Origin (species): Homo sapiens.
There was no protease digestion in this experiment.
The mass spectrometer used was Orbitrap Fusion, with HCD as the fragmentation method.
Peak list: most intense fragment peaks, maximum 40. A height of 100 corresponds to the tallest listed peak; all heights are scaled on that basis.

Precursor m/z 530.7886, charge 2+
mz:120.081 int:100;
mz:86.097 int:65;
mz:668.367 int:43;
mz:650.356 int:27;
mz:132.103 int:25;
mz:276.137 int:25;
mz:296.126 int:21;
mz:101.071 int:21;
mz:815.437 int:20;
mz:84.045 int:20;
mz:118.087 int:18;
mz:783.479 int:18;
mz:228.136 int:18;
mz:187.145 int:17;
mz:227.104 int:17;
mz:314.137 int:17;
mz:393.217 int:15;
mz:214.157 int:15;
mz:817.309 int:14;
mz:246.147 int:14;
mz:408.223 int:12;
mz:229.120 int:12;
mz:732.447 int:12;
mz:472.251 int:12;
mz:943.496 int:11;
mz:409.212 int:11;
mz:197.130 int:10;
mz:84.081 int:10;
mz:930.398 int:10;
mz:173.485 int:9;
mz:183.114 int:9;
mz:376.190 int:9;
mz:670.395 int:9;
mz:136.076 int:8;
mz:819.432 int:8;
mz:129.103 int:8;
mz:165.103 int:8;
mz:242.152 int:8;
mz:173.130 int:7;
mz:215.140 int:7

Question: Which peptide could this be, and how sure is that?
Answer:
* QLPESIFQV (confidence 99%)

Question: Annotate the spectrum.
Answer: 120.081 (F immonium); 86.097 (L/I immonium); 668.367 (b6); 650.356 (b6-H2O); 276.137 (internal-FQ); 296.126 (internal-PES-H2O); 101.071 (a1); 815.437 (b7); 84.045 (E-H2O immonium); 118.087 (y1); 228.136 (y2-H2O); 227.104 (internal-PE); 314.137 (internal-PES); 393.217 (y3); 214.157 (a2); 246.147 (y2); 229.120 (y2-NH3); 943.496 (b8); 376.190 (y3-NH3); 819.432 (y7); 242.152 (b2)

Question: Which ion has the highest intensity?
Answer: The peak at m/z 120.081 belongs to F immonium, i.e. the immonium ion of phenylalanine.

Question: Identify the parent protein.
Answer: E3 ISG15--protein ligase HERC5 (HERC5, Q9UII4), residues 586 to 594.